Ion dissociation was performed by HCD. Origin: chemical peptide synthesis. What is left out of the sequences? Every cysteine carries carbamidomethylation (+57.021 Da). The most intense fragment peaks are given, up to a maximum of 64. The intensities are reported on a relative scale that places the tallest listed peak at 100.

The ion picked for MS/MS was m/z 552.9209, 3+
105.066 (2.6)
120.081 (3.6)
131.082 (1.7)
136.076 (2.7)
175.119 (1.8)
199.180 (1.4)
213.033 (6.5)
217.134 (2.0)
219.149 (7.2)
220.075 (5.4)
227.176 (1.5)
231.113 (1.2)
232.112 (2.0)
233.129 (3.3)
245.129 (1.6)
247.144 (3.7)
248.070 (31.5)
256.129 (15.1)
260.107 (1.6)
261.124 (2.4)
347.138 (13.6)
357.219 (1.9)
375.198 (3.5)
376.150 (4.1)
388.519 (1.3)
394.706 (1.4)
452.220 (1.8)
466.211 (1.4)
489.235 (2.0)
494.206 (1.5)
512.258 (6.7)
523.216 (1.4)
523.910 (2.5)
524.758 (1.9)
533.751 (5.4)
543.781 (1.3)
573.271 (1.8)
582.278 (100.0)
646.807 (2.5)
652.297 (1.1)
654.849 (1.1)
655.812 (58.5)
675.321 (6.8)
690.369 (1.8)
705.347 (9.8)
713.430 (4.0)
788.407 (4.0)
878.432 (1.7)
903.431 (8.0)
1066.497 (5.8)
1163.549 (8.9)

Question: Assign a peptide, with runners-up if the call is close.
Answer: SCVFPYDLYHAER - near certain

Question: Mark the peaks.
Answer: 175.119: y1; 375.198: y3; 512.258: y4; 675.321: y5; 788.407: y6; 394.706: y6^2+; 903.431: y7; 452.220: y7^2+; 1066.497: y8; 533.751: y8^2+; 1163.549: y9; 582.278: y9^2+; 655.812: y10^2+; 705.347: y11^2+; 523.910: y12^3+; 248.070: b2; 347.138: b3; 494.206: b4; 573.271: y9-H2O^2+; 646.807: y10-H2O^2+; 220.075: a2; 466.211: a4; 217.134: internal FP-CO; 219.149: internal VF-CO; 232.112: internal CV-CO; 233.129: internal PY-CO; 245.129: internal FP; 247.144: internal VF; 260.107: internal CV; 261.124: internal PY; 376.150: internal PYD; 489.235: internal PYDL; 523.216: internal FPYD; 652.297: internal PYDLY; 120.081: imm(F); 136.076: imm(Y)